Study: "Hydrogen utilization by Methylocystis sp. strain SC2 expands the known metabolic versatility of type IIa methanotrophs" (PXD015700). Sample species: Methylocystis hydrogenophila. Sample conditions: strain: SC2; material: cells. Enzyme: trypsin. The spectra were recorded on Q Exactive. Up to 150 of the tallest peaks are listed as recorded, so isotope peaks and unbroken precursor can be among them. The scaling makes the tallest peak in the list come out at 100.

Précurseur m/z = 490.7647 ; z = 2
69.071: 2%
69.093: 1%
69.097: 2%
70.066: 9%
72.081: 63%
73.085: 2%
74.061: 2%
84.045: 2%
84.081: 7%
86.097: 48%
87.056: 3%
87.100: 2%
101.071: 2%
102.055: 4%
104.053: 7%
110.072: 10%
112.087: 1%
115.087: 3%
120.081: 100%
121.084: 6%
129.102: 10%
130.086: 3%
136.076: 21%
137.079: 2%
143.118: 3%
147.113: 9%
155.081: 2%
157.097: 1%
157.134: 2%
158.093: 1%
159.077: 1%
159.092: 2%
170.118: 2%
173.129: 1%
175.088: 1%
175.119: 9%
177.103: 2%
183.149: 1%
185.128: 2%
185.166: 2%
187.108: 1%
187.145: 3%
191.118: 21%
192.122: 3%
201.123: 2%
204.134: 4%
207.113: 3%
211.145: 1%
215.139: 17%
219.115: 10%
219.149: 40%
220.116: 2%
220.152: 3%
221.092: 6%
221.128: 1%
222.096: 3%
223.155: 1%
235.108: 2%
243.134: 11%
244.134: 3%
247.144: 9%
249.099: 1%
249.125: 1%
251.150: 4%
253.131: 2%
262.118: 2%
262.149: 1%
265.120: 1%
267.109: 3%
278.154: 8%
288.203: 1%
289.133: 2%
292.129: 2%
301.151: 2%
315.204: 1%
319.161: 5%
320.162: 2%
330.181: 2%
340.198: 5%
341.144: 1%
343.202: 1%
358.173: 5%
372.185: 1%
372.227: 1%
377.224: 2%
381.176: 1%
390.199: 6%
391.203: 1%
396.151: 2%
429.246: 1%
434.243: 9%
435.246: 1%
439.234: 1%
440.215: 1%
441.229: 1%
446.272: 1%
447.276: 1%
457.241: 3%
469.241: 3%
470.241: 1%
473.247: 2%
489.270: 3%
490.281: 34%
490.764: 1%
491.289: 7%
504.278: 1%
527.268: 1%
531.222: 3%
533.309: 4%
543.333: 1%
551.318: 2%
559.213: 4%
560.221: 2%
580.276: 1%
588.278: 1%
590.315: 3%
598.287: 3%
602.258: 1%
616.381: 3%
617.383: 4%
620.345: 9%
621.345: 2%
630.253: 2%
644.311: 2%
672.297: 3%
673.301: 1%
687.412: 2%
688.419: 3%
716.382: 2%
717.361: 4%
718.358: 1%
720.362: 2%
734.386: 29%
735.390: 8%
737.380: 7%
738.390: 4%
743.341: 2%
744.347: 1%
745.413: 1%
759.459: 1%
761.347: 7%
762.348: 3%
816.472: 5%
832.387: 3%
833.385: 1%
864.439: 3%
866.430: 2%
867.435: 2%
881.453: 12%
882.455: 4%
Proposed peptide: VFNSVGVMK
P(correct): 99%
Runners-up: none in contention
Intensity explained: 47%; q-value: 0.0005; Measured neutral mass: 979.515 Da; Order not shown by the fragments: none
Peak annotations:
immonium F	120.081
immonium V	72.081
a2	219.149
y7	734.386
y8	881.453
y1-18	129.102
b2	247.144
y6	620.345
y1	147.113
y4	434.243
y7 isotope	735.390
y2	278.154
immonium M	104.053
immonium K-17	84.081
immonium F isotope	121.084
internal NSVG	358.173
y5	533.309
y7-17	717.361
y8 isotope	882.455
a2 isotope	220.152
immonium N	87.056
y1-17	130.086
y7-18	716.382
internal FN	262.118
y6 isotope	621.345
internal NSV	301.151
y3	377.224
immonium V isotope	73.085
internal VG	157.097
internal SV	187.108
y4 isotope	435.246
y8(2+)	441.229
precursor(2+)	490.764